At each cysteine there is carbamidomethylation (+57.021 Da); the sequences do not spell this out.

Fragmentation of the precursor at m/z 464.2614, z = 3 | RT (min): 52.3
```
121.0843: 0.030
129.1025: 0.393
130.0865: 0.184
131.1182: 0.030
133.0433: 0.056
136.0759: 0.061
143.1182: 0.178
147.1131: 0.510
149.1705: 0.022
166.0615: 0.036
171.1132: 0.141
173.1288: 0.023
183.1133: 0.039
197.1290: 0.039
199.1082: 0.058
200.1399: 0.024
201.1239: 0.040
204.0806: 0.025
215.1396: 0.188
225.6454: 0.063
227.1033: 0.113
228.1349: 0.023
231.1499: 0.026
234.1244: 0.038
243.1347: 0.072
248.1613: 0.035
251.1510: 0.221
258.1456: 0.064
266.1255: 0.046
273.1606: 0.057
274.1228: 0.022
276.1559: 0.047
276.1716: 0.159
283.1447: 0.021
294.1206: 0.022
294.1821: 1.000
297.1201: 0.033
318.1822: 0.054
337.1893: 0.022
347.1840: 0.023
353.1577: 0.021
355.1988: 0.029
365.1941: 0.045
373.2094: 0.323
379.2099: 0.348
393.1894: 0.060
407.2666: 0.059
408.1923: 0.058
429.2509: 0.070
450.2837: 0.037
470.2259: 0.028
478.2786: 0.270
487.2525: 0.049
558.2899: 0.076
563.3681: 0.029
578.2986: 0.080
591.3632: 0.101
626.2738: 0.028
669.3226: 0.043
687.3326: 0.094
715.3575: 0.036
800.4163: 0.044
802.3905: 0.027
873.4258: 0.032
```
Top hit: IHQVLLEANPEK
Chance of being right: 0.99
Mods: none
Molecular formula: C62H103N17O19
Calculated mass: 1389.7616 Da
Precursor error: +0.5 ppm
Intensity explained: 47%
Bonds covered: 10 of 11
From protein: Nickel ABC transporter, periplasmic nickel-binding protein (nikA, D5RAX1)
Position in protein: 469-480
Order not shown by the fragments: I1-H2
Explained peaks:
m/z 147.1131: y1
m/z 276.1559: y2
m/z 373.2094: y3
m/z 487.2525: y4
m/z 558.2899: y5
m/z 687.3326: y6
m/z 800.4163: y7
m/z 251.1510: b2
m/z 379.2099: b3
m/z 478.2786: b4
m/z 591.3632: b5
m/z 129.1025: y1-H2O
m/z 130.0865: y1-NH3
m/z 258.1456: y2-H2O
m/z 355.1988: y3-H2O
m/z 470.2259: y4-NH3
m/z 669.3226: y6-H2O
m/z 450.2837: a4
m/z 563.3681: a5
m/z 365.1941: int. HQV
Likely co-fragmented peptide: LELCASHGICTK (3+), giving b2 243.1347, y2 248.1613, y3 408.1923, y5 578.2986, y6 715.3575, y7 802.3905, y8 873.4258

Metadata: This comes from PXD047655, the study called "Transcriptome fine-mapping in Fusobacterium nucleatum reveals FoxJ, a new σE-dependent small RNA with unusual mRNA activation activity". The sample originates from Fusobacterium nucleatum subsp. nucleatum ATCC 23726. Recorded for this sample: strain: ATCC 23726; material: cells; genome: NZ_CP028109.1. Digestion was done with trypsin. Mass spectrometer: Orbitrap Fusion. Fragmentation method: HCD.